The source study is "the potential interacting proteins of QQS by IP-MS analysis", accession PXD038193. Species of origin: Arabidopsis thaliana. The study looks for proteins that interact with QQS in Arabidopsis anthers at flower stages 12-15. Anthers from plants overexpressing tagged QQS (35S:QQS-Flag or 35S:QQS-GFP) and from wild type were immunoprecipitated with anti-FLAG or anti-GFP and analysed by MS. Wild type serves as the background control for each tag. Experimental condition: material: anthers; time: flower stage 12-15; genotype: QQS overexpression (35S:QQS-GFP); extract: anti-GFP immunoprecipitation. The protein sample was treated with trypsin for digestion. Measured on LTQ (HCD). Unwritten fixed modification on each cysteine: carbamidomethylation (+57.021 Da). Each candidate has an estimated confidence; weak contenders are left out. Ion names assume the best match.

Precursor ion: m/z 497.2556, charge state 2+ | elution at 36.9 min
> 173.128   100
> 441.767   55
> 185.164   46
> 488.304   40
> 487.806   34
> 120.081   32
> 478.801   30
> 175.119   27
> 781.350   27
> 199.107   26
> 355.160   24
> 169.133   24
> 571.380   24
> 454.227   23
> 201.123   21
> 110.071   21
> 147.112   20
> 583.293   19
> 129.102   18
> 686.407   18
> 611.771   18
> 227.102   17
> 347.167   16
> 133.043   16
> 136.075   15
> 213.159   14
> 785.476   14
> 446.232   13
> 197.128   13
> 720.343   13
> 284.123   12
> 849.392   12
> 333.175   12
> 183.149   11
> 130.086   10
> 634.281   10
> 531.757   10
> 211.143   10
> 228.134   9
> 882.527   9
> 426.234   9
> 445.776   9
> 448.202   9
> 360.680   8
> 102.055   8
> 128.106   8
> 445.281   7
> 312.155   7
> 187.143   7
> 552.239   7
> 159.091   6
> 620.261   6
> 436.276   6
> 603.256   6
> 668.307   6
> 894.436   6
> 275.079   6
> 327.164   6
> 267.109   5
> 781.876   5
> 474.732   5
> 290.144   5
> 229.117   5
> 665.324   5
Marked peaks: 147.112 (y(1) +K), 333.175 (y(3) +GE), 448.202 (y(4) +D), 634.281 (y(5) +W), 781.350 (y(6) +F), 894.436 (y(7) +L), 213.159 (b(2) +VL), 129.102 (y(1)-H2O), 130.086 (y(1)-NH3), 185.164 (a(2)), 102.055 (imm E), 120.081 (imm F), 159.091 (imm W)
Interpretation: VLFWDGEK [0.99]
Molecular formula: C48H68N10O13
Calculated monoisotopic mass: 992.4967 Da
Explained intensity: 21%
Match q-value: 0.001
Precursor neutral mass: 992.497 Da
Order not shown by the fragments: G6-E7
Another precursor seems to contribute: SIPEGAVICNVEHHVGDR/4 at m/z 498.00, with 175.119 (y(1)), 201.123 (b(2)), 290.144 (y(2)), 347.167 (y(3)), 446.232 (y(4)), 583.293 (y(5)), 849.392 (y(7))